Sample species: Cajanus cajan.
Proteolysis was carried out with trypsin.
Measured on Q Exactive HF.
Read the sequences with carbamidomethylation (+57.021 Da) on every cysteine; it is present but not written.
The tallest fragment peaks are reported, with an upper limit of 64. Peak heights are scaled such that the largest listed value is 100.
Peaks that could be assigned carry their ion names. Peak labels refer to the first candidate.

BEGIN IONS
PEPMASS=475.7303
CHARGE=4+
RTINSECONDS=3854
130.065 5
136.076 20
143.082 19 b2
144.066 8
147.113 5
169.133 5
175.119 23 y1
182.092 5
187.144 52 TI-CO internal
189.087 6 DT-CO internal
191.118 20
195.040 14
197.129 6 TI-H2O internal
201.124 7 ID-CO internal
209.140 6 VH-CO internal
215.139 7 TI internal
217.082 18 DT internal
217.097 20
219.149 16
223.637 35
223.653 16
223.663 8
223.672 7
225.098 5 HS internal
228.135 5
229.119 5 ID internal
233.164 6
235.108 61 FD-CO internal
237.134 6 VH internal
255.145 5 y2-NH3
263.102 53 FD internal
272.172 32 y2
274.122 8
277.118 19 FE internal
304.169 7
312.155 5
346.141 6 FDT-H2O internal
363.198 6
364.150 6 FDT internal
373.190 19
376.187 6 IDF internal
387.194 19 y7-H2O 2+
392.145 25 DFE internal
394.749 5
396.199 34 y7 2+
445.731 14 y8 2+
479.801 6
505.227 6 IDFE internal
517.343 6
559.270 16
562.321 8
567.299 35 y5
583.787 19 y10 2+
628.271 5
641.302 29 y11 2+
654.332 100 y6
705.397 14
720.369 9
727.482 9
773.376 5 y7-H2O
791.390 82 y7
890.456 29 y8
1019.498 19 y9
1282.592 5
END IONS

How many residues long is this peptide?
The peptide is 17 residues long.

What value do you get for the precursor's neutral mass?
Applying (m/z − 1.00728) × 4 yields 1898.892 Da.

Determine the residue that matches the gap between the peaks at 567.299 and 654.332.
The separation is 87.033, consistent with serine (S) at residue mass 87.032.

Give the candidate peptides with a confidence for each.
1. AAFDTIDFEVHSGTHPR (firm)